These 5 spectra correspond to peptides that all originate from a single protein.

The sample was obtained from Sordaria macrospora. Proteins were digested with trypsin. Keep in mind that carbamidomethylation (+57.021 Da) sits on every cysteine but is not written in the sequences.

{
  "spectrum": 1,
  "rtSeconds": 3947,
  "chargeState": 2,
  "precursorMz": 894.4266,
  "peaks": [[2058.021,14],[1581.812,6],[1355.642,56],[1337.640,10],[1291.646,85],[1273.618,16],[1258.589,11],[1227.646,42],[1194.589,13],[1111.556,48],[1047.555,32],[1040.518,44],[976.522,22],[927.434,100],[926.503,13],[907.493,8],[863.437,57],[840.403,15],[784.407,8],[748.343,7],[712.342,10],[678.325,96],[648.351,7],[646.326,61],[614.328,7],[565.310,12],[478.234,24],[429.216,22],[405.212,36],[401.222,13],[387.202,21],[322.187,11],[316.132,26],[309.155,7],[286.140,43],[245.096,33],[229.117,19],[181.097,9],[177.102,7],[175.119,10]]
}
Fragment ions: [(175.119, "y1 +R"), (322.187, "y2 +F"), (565.310, "y5 +SGV"), (712.342, "y6 +M[Oxidation]"), (840.403, "y7 +Q"), (927.434, "y8 +S"), (1040.518, "y9 +I"), (1111.556, "y10 +A"), (1258.589, "y11 +M[Oxidation]"), (1355.642, "y12 +P"), (678.325, "y12 2+"), (229.117, "b2 +LD"), (286.140, "b3 +G"), (863.437, "y8-CH4SO"), (976.522, "y9-CH4SO"), (1047.555, "y10-CH4SO"), (1194.589, "y11-CH4SO"), (1291.646, "y12-CH4SO"), (1337.640, "y12-H2O"), (646.326, "y12-CH4SO 2+"), (245.096, "PM[Oxidation] internal"), (316.132, "PM[Oxidation]A internal"), (429.216, "PM[Oxidation]AI internal")]
Peptide call: LDGFPM[Oxidation]AISQM[Oxidation]SGVFR
Est. probability: 0.99
Runners-up: -

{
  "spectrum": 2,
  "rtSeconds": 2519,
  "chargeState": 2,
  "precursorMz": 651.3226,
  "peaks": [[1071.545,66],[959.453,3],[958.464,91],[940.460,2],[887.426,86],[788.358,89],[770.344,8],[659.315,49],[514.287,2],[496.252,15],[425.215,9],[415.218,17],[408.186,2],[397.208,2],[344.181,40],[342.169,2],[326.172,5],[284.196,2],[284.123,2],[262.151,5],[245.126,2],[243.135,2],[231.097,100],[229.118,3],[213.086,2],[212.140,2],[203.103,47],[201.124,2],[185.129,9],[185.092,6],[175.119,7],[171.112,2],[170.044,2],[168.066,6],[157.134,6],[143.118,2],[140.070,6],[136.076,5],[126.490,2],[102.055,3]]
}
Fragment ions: [(175.119, "y1 +R"), (262.151, "y2 +S"), (425.215, "y3 +Y"), (496.252, "y4 +A"), (659.315, "y5 +Y"), (788.358, "y6 +E"), (887.426, "y7 +V"), (958.464, "y8 +A"), (1071.545, "y9 +L"), (231.097, "b2 +TE"), (344.181, "b3 +L"), (415.218, "b4 +A"), (514.287, "b5 +V"), (245.126, "y2-NH3"), (408.186, "y3-NH3"), (770.344, "y6-H2O"), (940.460, "y8-H2O"), (213.086, "b2-H2O"), (326.172, "b3-H2O"), (397.208, "b4-H2O"), (203.103, "a2"), (143.118, "AV-CO internal"), (157.134, "LA-CO internal"), (171.112, "AV internal"), (185.129, "LA internal"), (201.124, "VE-CO internal"), (229.118, "VE internal"), (243.135, "EL internal"), (284.196, "LAV internal"), (102.055, "imm(E)"), (136.076, "imm(Y)")]
Peptide call: TELAVEYAYSR
Est. probability: 0.99
Runners-up: -

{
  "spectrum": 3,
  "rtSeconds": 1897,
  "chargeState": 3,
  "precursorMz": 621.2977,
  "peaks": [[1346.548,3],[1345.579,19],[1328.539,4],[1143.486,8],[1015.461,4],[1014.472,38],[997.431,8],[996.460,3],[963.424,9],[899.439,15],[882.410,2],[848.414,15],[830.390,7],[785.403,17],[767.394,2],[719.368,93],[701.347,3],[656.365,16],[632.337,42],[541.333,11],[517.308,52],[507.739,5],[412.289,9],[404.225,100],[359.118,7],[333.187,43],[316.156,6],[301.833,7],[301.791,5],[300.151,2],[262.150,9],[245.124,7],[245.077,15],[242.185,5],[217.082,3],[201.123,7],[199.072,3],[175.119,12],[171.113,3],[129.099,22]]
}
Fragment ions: [(175.119, "y1 +R"), (262.150, "y2 +S"), (333.187, "y3 +A"), (404.225, "y4 +A"), (517.308, "y5 +L"), (632.337, "y6 +D"), (719.368, "y7 +S"), (848.414, "y8 +E"), (963.424, "y9 +D"), (242.185, "b2 +KL"), (412.289, "b4 +GL"), (541.333, "b5 +E"), (656.365, "b6 +D"), (785.403, "b7 +E"), (899.439, "b8 +N"), (1014.472, "b9 +D"), (507.739, "b9 2+"), (1345.579, "b12 +ESD"), (245.124, "y2-NH3"), (701.347, "y7-H2O"), (830.390, "y8-H2O"), (767.394, "b7-H2O"), (882.410, "b8-NH3"), (996.460, "b9-H2O"), (1328.539, "b12-NH3"), (171.113, "LG internal"), (199.072, "ES-H2O internal"), (217.082, "ES internal"), (245.077, "ED internal"), (359.118, "DEN internal")]
Peptide call: KLGLEDENDESDLAASR
Est. probability: 0.99
Runners-up: -

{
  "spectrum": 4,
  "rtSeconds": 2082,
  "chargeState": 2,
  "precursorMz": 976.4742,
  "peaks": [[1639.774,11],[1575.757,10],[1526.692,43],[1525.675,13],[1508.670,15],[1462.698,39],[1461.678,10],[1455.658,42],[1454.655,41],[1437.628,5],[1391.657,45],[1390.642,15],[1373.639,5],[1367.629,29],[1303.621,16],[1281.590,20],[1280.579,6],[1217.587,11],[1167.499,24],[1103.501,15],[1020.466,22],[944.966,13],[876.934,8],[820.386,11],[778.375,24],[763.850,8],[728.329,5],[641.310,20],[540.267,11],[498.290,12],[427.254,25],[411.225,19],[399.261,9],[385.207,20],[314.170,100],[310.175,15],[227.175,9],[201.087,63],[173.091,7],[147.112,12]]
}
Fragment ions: [(147.112, "y1 +K"), (310.175, "y2 +Y"), (411.225, "y3 +T"), (540.267, "y4 +E"), (641.310, "y5 +T"), (778.375, "y6 +H"), (1020.466, "y8 +NQ"), (1167.499, "y9 +M[Oxidation]"), (1280.579, "y10 +L"), (1367.629, "y11 +S"), (1454.655, "y12 +S"), (1525.675, "y13 +A"), (201.087, "b2 +AE"), (314.170, "b3 +L"), (427.254, "b4 +L"), (498.290, "b5 +A"), (1103.501, "y9-CH4SO"), (1303.621, "y11-CH4SO"), (1437.628, "y12-NH3"), (1508.670, "y13-NH3"), (173.091, "a2"), (399.261, "a4"), (227.175, "LL internal"), (1455.658, "y12 iso1")]
Peptide call: AELLASSLM[Oxidation]NQHTETYK
Est. probability: 0.99
Runners-up: -

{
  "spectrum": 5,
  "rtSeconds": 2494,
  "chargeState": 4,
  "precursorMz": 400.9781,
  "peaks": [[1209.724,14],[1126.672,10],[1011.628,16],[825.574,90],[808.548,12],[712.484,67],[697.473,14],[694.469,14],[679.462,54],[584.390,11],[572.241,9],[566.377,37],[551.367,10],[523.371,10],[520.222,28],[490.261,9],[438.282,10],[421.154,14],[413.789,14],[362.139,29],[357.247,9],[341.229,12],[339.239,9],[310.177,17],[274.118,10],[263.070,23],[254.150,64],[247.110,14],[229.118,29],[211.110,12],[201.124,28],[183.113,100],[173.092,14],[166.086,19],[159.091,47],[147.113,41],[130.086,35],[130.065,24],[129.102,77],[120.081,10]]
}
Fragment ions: [(147.113, "y1 +K"), (712.484, "y6"), (825.574, "y7 +L"), (1126.672, "y9 +DW"), (229.118, "b2 +EV"), (129.102, "y1-H2O"), (130.086, "y1-NH3"), (808.548, "y7-NH3"), (211.110, "b2-H2O"), (310.177, "b3-H2O"), (572.241, "b5-H2O"), (201.124, "a2"), (339.239, "PLK internal"), (341.229, "LAR internal"), (362.139, "VM[Oxidation]D internal"), (438.282, "LARP internal"), (159.091, "imm(W)")]
Peptide call: EVVM[Oxidation]DWLARPLKK
Est. probability: 0.99
Runners-up: -

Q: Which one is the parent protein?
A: DUF7779 domain-containing protein (SMACR_12808, A0A8S8ZJ90).

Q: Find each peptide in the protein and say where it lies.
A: TELAVEYAYSR (417-427), KLGLEDENDESDLAASR (455-471), EVVMDWLARPLKK (472-484), LDGFPMAISQMSGVFR (583-598), AELLASSLMNQHTETYK (694-710).

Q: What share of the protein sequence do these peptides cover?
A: 7% (74 of 1115 residues).